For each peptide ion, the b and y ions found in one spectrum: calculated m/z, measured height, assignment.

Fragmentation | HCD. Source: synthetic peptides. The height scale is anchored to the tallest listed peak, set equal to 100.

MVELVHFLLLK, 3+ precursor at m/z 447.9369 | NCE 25
147.113 12 y1
231.116 20 b2
260.197 6 y2
355.189 2 b6++
373.281 3 y3
385.750 12 y6++
435.284 12 y7++
486.365 3 y4
491.826 22 y8++
556.347 95 y9++
605.882 100 y10++
633.433 22 y5
770.492 22 y6
869.561 13 y7
982.645 9 y8

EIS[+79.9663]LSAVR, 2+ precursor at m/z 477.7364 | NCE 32
175.119 17 y1
243.134 2 b2
274.187 9 y2
345.224 24 y3
432.257 100 y4
545.341 14 y5
712.339 8 y6

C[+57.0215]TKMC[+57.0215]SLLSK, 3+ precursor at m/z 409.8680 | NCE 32
147.113 46 y1
174.118 2 y3++
230.660 2 y4++
234.145 100 y2
262.086 10 b2
341.129 1 b5++
347.229 61 y3
384.646 3 b6++
390.181 7 b3
460.313 19 y4
483.759 9 y8++
521.221 13 b4
534.283 6 y9++
547.345 20 y5
681.252 2 b5
707.376 13 y6
768.284 9 b6
838.416 15 y7
881.368 3 b7

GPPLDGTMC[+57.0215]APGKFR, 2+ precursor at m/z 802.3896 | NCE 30
155.081 89 b2
175.119 18 y1
252.134 49 b3
322.187 17 y2
365.218 16 b4
480.245 42 b5
507.304 4 y4
537.267 4 b6
562.771 11 y10++
604.357 62 y5
620.284 12 y11++
638.314 5 b7
675.394 20 y6
725.352 27 y13++
769.355 5 b8
773.879 37 y14++
835.424 38 y7
966.465 30 y8
1067.512 22 y9
1124.534 88 y10
1239.561 60 y11
1352.645 22 y12
1449.698 100 y13

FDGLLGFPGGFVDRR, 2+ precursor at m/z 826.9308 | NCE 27
175.119 3 y1
320.124 2 b3
331.220 22 y2
433.208 2 b4
452.243 4 y8++
554.288 3 y10++
603.314 2 b6
610.830 1 y11++
695.883 100 y13++
750.382 3 b7
753.397 1 y14++
806.427 2 y7
903.480 5 y8
1107.569 3 y10
1108.546 1 b11
1322.642 7 b13
1478.743 3 b14

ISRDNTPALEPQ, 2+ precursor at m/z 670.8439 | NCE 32
147.076 11 y1
244.129 100 y2
357.224 2 b3
373.172 3 y3
428.220 5 b8++
472.251 2 b4
484.762 2 b9++
549.283 2 b10++
586.294 2 b5
654.346 2 y6
687.342 11 b6
855.432 24 b8
968.516 26 b9
984.463 2 y9
1097.559 91 b10

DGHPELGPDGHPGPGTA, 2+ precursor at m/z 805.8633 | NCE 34
173.056 2 b2
191.103 4 y2
310.115 100 b3
345.177 32 y4
402.198 16 y5
407.167 6 b4
499.251 98 y6
536.210 18 b5
556.741 4 b11++
633.779 2 b13++
636.310 3 y7
649.294 12 b6
651.310 4 y14++
693.331 11 y8
706.315 11 b7
710.816 4 b15++
719.839 3 y15++
803.368 40 b8
905.411 9 y10
918.395 6 b9
962.433 17 y11
975.417 7 b10
1075.517 9 y12
1112.476 16 b11
1204.559 2 y13
1301.612 23 y14

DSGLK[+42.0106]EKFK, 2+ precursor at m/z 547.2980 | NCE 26
147.113 18 y1
203.066 12 b2
260.088 17 b3
294.181 20 y2
361.216 2 y5++
373.172 7 b4
417.758 10 y6++
422.276 15 y3
446.269 71 y7++
489.785 100 y8++
543.277 10 b5
551.319 23 y4
672.320 9 b6
721.424 52 y5
800.415 5 b7
834.508 11 y6
891.530 32 y7
947.483 21 b8

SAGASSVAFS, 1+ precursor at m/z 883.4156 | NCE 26
159.076 6 b2
216.098 26 b3
253.118 21 y2
287.135 66 b4
324.155 13 y3
374.167 62 b5
423.224 11 y4
461.199 49 b6
510.256 13 y5
560.267 87 b7
597.288 11 y6
631.305 100 b8
668.325 2 y7
725.346 9 y8
778.373 43 b9

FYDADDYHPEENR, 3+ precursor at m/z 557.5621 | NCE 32
175.119 4 y1
289.162 14 y2
311.139 8 b2
322.654 4 y5++
391.183 15 y6++
418.204 6 y3
426.166 5 b3
472.715 10 y7++
530.228 9 y8++
547.247 4 y4
587.742 9 y9++
623.260 20 y10++
644.300 100 y5
680.774 48 y11++
762.305 13 y12++
781.359 16 y6
944.422 4 y7
1059.449 2 y8
1174.476 2 y9

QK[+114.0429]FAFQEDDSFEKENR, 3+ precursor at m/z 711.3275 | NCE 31
175.119 9 y1
273.653 7 y4++
289.162 35 y2
338.175 3 y5++
368.692 2 b5++
371.204 9 b2
411.709 15 y6++
418.204 30 y3
455.225 42 y7++
497.243 2 b7++
512.738 28 y8++
518.272 8 b3
546.299 40 y4
570.252 20 y9++
589.309 3 b4
612.270 2 b9++
634.773 30 y10++
675.342 47 y5
698.802 37 y11++
736.378 6 b5
772.337 86 y12++
807.855 70 y13++
822.410 29 y6
881.389 100 y14++
909.442 37 y7
1002.458 5 y15++
1024.469 28 y8
1139.496 33 y9
1268.539 32 y10
1396.598 5 y11
1543.666 2 y12

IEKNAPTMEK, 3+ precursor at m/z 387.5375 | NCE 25
147.113 25 y1
243.134 19 b2
276.155 20 y2
278.658 16 b5++
303.152 77 y5++
327.184 5 b6++
338.670 3 y6++
371.229 3 b3
377.708 3 b7++
407.196 37 y3
443.229 17 b8++
459.739 52 y8++
485.272 16 b4
507.750 4 b9++
508.244 71 y4
524.261 92 y9++
556.309 25 b5
605.296 100 y5
676.333 21 y6
754.409 3 b7
790.376 48 y7

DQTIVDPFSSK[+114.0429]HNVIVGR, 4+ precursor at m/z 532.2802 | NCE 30
175.119 8 y1
232.140 11 y2
244.093 32 b2
331.209 15 y3
345.140 10 b3
397.735 6 y7++
444.293 25 y4
458.225 5 b4
485.600 59 y12+++
518.804 6 y8++
523.943 6 y13+++
543.361 7 y5
557.293 5 b5
562.320 15 y9++
605.836 80 y10++
657.404 13 y6
672.320 3 b6
679.370 30 y11++
727.897 100 y12++
785.410 36 y13++
794.463 15 y7
834.944 41 y14++
1210.665 4 y10

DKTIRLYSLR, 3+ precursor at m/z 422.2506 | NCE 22
175.119 2 y1
244.129 7 b2
307.685 2 b5++
345.177 1 b3
375.235 3 y3
404.245 3 y6++
460.787 11 y7++
511.311 100 y8++
538.298 2 y4
575.359 1 y9++